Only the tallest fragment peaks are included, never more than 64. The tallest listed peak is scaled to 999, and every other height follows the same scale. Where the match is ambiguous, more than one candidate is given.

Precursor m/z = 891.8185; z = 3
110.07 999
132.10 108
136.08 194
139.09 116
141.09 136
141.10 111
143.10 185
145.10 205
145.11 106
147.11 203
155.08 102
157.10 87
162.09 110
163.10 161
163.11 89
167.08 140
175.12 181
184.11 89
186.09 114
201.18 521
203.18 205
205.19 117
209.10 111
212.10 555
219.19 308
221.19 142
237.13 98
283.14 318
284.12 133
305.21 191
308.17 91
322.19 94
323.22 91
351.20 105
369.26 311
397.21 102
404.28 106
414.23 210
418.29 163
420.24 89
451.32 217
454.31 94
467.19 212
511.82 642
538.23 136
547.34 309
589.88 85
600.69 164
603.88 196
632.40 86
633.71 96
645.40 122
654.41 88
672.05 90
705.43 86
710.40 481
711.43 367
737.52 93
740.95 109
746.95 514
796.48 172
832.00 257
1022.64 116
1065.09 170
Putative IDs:
1. [+304.2054]-K[+304.2054]VADALTNAVAHVDDMPNAL, probability 99%
Chemical formula: C102[13C]14H193N31[15N]2O36S | Calculated mass: 2672.4417 Da | Precursor mass error: -3.0 ppm | Explained intensity: 46% | Bonds covered: 13 of 19 | Protein: Hemoglobin subunit alpha (HBA1, P69905) | Location: 62-81 | Organism: Homo sapiens | Residues the ladder does not order: V2-A3, H12-D15, P17-A19
Marked peaks: 110.07 imm. H | 132.10 y1 | 283.14 internal-PNA | 305.21 whole tag | 308.17 internal-VAH | 369.26 b1++ | 397.21 y4-NH3 | 414.23 y4 | 454.31 b3++ | 467.19 internal-HVDD | 511.82 b4++ | 547.34 b5++ | 603.88 b6++ | 645.40 b7-H2O++ | 654.41 b7++ | 711.43 b8++ | 737.52 b1 | 746.95 b9++ | 796.48 b10++ | 832.00 b11++ | 1022.64 b4 | 1065.09 b15++

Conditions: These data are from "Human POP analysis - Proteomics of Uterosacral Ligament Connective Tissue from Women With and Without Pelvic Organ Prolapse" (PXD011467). Sample species: Homo sapiens. Tissue ground in liquid nitrogen, extracted in SDS/DTT/Tris buffer at 95 °C with sonication, tryptic digestion, iTRAQ labelling, LC-MS/MS on a Q Exactive. Sample details: material: uterosacral ligament connective tissue. Peptides were produced with trypsin as the protease. The mass spectrometer was Q Exactive.